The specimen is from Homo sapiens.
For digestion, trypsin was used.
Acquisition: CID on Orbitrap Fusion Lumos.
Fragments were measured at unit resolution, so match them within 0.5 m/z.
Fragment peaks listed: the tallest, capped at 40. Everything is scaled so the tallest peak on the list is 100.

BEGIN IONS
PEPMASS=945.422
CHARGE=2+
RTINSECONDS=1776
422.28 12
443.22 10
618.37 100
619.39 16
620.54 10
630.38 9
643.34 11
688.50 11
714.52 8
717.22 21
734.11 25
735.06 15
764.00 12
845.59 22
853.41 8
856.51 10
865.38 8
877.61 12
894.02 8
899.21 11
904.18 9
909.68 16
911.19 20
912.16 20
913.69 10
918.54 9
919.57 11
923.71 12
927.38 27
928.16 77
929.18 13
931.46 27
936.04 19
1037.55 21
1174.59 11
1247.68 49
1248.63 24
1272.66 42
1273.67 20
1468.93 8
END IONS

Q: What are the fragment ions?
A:
422.28  y3 +C(+57.02)SR
618.37  y5 +PV
877.61  y7 +C(+57.02)V
1037.55  y8 +C(+57.02)
1247.68  y10 +PI
688.50  y11^2 +K
764.00  y12^2 +C(+47.98)
845.59  y13^2 +Y
643.34  b5
853.41  b7 +PI
1272.66  b10 +C(+57.02)C(+57.02)V
1468.93  b12 +PV
619.39  y5 13C
1248.63  y10 13C
1273.67  b10 13C

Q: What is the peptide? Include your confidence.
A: TVYC(+47.98)KPIC(+57.02)C(+57.02)VPVC(+57.02)SR (fairly high, 90%)

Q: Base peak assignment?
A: At m/z 618.37 the ion is y5, which denotes the last 5 residues (PVCSR), charge 1+.